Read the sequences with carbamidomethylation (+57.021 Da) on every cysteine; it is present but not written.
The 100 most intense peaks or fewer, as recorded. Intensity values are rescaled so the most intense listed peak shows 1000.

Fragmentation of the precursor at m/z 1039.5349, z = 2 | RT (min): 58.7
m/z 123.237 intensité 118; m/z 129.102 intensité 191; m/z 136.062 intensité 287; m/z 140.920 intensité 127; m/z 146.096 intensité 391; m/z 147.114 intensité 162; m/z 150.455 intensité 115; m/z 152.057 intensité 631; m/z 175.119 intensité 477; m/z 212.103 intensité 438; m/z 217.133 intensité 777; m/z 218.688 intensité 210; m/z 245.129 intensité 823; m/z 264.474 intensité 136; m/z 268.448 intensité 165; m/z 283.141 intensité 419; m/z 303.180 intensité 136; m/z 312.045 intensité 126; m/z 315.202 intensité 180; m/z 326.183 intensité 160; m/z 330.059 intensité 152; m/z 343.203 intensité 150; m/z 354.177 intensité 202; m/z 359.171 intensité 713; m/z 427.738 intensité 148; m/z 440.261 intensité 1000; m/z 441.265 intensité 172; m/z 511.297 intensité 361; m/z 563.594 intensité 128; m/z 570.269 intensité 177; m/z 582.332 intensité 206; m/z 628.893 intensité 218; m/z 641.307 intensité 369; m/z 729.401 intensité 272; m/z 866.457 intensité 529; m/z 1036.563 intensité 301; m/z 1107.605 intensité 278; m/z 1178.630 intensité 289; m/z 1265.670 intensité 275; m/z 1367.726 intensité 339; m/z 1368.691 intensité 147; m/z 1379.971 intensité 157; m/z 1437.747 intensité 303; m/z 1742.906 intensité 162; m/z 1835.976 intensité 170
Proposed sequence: (+26)-FANPNAATSAAGIHFAAPPAR 90%
Modifications: an acetaldehyde adduct on the N-terminus
Calculated monoisotopic mass: 2077.0494 Da
Precursor error: +2.8 ppm
Bonds covered: 15 of 20
Observed mass: 2077.055 Da
Stretches of unproven order: F1-A2, P4-N5, A7-T8, G12-I13, P19-A20
What each peak is:
mz,ion
175.119,y1
343.203,y3
440.261,y4
511.297,y5
582.332,y6
729.401,y7
866.457,y8
1036.563,y10
1107.605,y11
1178.630,y12
1265.670,y13
1437.747,y15
245.129,b2
359.171,b3
570.269,b5
641.307,b6
326.183,y3-NH3
146.096,a1
217.133,a2
212.103,NP internal
283.141,ANP internal
354.177,PNAA internal
441.265,y4 isotope

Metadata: The protein sample was treated with trypsin for digestion. The instrument in this experiment was Q Exactive HF.